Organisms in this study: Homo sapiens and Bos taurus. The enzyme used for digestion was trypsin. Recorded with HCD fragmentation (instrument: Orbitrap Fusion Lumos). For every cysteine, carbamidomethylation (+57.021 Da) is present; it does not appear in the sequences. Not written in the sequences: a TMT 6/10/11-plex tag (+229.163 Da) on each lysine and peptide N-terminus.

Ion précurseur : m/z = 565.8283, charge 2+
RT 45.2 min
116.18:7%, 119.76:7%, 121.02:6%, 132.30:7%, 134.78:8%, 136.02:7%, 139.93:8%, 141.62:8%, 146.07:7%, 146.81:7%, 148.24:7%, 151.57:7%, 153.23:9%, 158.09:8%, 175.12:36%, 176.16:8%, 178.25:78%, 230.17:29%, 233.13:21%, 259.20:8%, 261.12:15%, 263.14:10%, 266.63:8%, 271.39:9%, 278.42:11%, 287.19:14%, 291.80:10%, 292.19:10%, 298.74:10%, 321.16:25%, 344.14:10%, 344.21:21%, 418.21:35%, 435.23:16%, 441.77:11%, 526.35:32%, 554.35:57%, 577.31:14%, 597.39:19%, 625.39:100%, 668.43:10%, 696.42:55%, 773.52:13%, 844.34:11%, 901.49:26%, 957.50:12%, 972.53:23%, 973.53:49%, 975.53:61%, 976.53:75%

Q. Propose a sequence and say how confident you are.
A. GGPLAAPYR
Assignment confidence: 99%
Also possible: n/a

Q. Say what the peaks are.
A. 158.09 y1-NH3 | 175.12 y1 | 230.17 whole tag | 259.20 a1 | 287.19 b1 | 321.16 y2-NH3 | 344.21 b2 | 418.21 y3-NH3 | 435.23 y3 | 526.35 a4 | 554.35 b4 | 577.31 y5 | 597.39 a5 | 625.39 b5 | 668.43 a6 | 696.42 b6

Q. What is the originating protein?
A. Carbonic anhydrase 3 (CA3, Q3SZX4, Bos taurus), residues 81 to 89.

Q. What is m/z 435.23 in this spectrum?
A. The peak at m/z 435.23 is the ion y3, which here means the last 3 residues (PYR), charge 1+.

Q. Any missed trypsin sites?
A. No missed sites.

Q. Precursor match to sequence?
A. The m/z should be 565.8296 in theory, so the error is -2.3 ppm.